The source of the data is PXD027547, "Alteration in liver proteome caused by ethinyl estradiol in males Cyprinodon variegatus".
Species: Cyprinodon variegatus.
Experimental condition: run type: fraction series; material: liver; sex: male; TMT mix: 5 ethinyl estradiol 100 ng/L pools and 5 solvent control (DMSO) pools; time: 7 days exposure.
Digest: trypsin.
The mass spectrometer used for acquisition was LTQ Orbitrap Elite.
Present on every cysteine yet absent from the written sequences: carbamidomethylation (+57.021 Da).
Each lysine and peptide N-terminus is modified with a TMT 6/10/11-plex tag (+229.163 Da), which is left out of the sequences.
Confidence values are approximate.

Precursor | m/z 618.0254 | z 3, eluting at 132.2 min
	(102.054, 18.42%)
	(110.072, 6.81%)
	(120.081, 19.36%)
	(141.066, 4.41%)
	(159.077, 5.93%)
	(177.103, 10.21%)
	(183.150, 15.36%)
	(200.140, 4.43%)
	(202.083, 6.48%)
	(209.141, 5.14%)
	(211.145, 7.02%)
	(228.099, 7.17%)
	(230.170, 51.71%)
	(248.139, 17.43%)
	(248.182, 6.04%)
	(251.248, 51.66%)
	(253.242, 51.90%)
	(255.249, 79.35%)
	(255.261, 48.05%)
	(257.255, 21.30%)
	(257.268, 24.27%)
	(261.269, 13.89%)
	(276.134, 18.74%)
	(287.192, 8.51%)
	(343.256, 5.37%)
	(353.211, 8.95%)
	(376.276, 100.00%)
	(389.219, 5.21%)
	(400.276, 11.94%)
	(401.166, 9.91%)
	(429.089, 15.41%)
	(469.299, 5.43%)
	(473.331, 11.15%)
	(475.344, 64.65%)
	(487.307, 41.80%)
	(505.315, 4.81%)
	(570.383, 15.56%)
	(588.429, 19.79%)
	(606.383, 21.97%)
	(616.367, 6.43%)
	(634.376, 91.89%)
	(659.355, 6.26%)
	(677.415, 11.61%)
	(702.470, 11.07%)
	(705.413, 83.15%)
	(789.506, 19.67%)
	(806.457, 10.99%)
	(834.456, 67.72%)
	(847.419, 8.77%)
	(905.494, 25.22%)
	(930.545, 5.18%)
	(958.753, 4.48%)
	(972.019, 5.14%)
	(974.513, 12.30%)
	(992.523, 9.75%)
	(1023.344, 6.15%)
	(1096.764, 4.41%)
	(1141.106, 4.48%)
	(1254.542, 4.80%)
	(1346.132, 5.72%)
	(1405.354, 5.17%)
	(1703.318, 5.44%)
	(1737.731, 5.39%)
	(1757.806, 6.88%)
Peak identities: 376.276 = y1, 475.344 = y2, 588.429 = y3, 702.470 = y4, 789.506 = y5, 287.192 = b1, 400.276 = b2, 487.307 = b3, 634.376 = b4, 705.413 = b5, 834.456 = b6, 905.494 = b7, 992.523 = b8, 930.545 = y7-NH3, 469.299 = b3-H2O, 616.367 = b4-H2O, 974.513 = b8-H2O, 606.383 = a4, 677.415 = a5, 806.457 = a6, 141.066 = int. AS-H2O, 159.077 = int. AS, 202.083 = int. SN, 102.054 = imm(E), 120.081 = imm(F), 230.170 = tag ion
Proposed sequence: GLSFAEASASNLVK
ID confidence: almost certain, 99%
Monoisotopic mass: 1851.0508 Da
Precursor error: +1.9 ppm
Matched intensity: 58%
Observed mass: 1851.054 Da
Order taken from the database: none